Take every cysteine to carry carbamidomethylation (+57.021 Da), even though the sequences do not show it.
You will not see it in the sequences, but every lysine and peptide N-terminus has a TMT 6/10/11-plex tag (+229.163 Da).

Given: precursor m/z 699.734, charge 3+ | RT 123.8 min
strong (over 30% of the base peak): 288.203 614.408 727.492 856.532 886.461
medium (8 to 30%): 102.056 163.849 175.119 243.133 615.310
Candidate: GLTLIEILEGLTPDDIR (prob. 90%)
Elemental formula: C91[13C]4H162N21[15N]O30 | Backbone bonds with an ion: 7 of 16 | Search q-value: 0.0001 | Protein: Succinyl-CoA:3-ketoacid-coenzyme A transferase (oxct1b, Q08CC2) | Location: 491-507 | Species: Danio rerio | Neutral mass: 2096.180 Da | Order not fixed by the main ion series: G1-L4, I7-E9, G10-T12, P13-D15
Fragment annotation: 102.06 -> immonium E | 175.12 -> y1 | 243.13 -> internal IE | 288.20 -> y2 | 614.41 -> b4 | 615.31 -> y5 | 727.49 -> b5 | 856.53 -> b6 | 886.46 -> y8

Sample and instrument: Sample from Danio rerio. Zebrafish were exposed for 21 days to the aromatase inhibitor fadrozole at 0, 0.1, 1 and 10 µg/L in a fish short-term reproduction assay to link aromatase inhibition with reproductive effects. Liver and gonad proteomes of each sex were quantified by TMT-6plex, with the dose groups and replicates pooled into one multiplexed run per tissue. Tissue homogenized in urea/thiourea/CHAPS/TEAB; TCEP reduction, iodoacetamide alkylation, overnight trypsin digestion; TMT-6plex labelling and pooling; nanoLC gradient 5–95% acetonitrile, data-dependent acquisition on Q Exactive. Experimental condition: material: liver; time: 21 days exposure. Protease: trypsin. Run on Q Exactive.